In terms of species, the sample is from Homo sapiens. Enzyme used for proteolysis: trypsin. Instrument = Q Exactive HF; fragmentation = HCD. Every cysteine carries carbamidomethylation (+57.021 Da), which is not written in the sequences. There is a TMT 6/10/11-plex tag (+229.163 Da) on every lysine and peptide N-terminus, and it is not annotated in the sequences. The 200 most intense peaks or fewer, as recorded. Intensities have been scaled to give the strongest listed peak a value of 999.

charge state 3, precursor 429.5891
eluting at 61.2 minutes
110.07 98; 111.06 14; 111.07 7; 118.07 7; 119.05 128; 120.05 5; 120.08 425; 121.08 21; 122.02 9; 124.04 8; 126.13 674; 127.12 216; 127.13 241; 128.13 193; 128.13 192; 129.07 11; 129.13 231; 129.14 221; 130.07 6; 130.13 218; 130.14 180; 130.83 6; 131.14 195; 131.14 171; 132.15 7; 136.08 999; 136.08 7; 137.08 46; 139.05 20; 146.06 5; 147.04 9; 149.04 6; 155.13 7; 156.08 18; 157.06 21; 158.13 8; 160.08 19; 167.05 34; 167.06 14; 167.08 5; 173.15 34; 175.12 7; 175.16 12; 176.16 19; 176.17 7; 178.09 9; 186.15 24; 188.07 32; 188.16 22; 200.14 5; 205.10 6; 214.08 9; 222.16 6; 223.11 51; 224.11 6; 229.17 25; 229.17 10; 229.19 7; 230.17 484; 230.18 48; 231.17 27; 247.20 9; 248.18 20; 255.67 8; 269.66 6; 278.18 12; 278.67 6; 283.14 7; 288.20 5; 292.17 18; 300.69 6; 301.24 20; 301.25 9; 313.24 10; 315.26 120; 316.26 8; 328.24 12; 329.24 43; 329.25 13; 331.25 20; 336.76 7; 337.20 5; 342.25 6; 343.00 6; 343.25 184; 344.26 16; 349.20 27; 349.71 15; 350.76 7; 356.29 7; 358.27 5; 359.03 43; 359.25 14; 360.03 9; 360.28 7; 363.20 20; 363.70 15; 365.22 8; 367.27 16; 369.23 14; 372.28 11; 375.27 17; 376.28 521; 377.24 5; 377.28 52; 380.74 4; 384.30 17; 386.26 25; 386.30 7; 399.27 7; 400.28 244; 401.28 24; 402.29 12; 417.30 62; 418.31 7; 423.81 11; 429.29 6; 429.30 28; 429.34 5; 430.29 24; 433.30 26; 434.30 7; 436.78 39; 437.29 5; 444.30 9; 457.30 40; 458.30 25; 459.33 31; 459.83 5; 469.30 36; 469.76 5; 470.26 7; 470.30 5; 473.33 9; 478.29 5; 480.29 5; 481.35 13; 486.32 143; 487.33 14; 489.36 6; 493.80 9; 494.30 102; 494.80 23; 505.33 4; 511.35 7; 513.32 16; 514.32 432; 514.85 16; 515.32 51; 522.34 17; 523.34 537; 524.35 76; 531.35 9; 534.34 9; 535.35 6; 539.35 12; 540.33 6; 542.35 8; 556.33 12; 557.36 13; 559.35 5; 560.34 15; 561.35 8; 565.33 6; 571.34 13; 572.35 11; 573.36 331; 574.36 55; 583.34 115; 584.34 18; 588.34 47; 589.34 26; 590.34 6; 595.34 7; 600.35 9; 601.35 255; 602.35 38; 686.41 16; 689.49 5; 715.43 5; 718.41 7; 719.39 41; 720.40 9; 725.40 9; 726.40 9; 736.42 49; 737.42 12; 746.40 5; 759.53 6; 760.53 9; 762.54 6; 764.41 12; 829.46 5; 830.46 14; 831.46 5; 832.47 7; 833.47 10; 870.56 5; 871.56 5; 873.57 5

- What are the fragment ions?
  F immonium (120.08), F immonium+i (121.08), tag reporter (126.13), tag reporter (127.12), tag reporter (127.13), tag reporter (128.13), tag reporter (128.13), tag reporter (129.13), tag reporter (129.14), tag reporter (130.13), tag reporter (130.14), tag reporter (131.14), tag reporter (131.14), tag reporter+i (132.15), Y immonium (136.08), Y immonium+i (137.08), tag ion (230.17), tag ion+i (231.17), a1 (315.26), a1+i (316.26), b1 (343.25), b1+i (344.26), y1-18 (358.27), y1-17 (359.25), a2 (372.28), y1 (376.28), y1+i (377.28), b2 (400.28), b2+i (401.28), a3 (486.32), a3+i (487.33), y2-18 (505.33), b3 (514.32), b3+i (515.32), y2 (523.34), y2+i (524.35), a4 (573.36), a4+i (574.36), b4-18 (583.34), b4-18+i (584.34), b4 (601.35), b4+i (602.35), y3 (686.41), a5 (736.42), a5+i (737.42), b5-18 (746.40), b5 (764.41)

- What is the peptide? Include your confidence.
  IGNSYFK - high

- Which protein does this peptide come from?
  Stress-induced-phosphoprotein 1 (STIP1, P31948), residues 306 to 312.